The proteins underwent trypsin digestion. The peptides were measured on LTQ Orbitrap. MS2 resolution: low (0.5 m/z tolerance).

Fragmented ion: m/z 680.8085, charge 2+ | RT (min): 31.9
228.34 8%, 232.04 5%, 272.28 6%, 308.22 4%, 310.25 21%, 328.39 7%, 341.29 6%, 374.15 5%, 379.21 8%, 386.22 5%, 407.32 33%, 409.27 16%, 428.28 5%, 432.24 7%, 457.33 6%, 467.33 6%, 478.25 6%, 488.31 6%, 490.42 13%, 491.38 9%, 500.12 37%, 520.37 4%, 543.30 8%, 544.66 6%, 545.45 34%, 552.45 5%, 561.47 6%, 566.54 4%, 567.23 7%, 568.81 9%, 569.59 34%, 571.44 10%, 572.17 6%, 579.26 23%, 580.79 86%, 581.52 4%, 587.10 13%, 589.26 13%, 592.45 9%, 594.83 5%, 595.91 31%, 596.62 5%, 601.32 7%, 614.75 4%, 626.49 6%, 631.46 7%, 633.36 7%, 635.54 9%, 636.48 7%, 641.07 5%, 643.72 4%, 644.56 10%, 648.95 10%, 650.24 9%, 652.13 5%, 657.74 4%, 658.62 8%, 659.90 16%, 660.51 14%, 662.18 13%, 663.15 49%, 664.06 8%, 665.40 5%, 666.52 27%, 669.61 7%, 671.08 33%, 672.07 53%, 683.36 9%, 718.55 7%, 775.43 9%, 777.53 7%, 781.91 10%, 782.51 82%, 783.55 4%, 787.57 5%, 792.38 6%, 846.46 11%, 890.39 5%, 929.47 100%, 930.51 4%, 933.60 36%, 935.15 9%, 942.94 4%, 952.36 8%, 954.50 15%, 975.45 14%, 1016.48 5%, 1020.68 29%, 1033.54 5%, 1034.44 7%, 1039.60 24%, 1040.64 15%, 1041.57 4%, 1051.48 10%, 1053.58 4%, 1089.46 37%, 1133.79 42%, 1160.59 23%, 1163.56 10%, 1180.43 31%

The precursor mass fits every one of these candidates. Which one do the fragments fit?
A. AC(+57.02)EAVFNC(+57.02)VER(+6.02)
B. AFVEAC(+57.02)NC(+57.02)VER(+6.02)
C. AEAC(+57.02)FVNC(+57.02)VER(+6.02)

AEAC(+57.02)FVNC(+57.02)VER(+6.02), candidate C. Series b and y, matched ions: 11 for A, 10 for B and 17 for C.

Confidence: 0.99
Interpreted peaks:
929.47: y7
580.79: y9^2+
782.51: y6
672.07: precursor-H2O^2+
1089.46: y8
545.45: y8^2+
1180.43: b10
579.26: b5
1160.59: y9
310.25: y2
409.27: y3
1163.56: b10-NH3
1051.48: b9
775.43: b7-NH3
683.36: y5
952.36: b8
1034.44: b9-NH3
432.24: b4
272.28: b3
792.38: b7
665.40: y5-H2O
1033.54: b9-H2O
930.51: y7 13C
783.55: y6 13C